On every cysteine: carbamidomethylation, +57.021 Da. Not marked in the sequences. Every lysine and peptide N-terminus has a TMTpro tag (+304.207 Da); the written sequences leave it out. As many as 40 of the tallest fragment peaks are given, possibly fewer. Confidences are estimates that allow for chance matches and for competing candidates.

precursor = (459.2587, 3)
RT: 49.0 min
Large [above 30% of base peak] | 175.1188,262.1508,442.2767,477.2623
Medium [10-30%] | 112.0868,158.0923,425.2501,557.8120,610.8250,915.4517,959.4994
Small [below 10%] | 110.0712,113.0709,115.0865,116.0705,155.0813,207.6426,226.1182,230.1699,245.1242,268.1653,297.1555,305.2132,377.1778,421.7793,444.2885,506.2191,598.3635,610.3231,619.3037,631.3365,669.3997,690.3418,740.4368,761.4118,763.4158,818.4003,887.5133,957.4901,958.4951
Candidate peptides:
  RPGAALEDSR (0.99)
Formula: C51[13C]7H99N17[15N]2O19 | Monoisotopic mass: 1374.7540 Da | Bond coverage: 8 of 9 | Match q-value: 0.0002 | Precursor neutral mass: 1374.754 Da | Order not fixed by the main ion series: G3-A4
Explained peaks:
112.0868: imm R-NH3
155.0813: internal-PG
158.0923: y1-NH3
175.1188: y1
226.1182: internal-PGA
245.1242: y2-NH3
262.1508: y2
297.1555: internal-PGAA
305.2132: whole tag
377.1778: y3
506.2191: y4
557.8120: b8(2+)
598.3635: b3-NH3
619.3037: y5
669.3997: b4-NH3
690.3418: y6
740.4368: b5-NH3
818.4003: y8
915.4517: y9

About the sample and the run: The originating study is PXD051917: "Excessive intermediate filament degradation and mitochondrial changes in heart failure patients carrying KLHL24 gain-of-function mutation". The material is from Homo sapiens. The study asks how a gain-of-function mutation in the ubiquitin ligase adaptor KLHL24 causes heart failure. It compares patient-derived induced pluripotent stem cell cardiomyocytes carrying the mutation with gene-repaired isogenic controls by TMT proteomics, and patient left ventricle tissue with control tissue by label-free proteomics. Proteins were digested with trypsin. Recorded with HCD fragmentation (instrument: Orbitrap Exploris 480).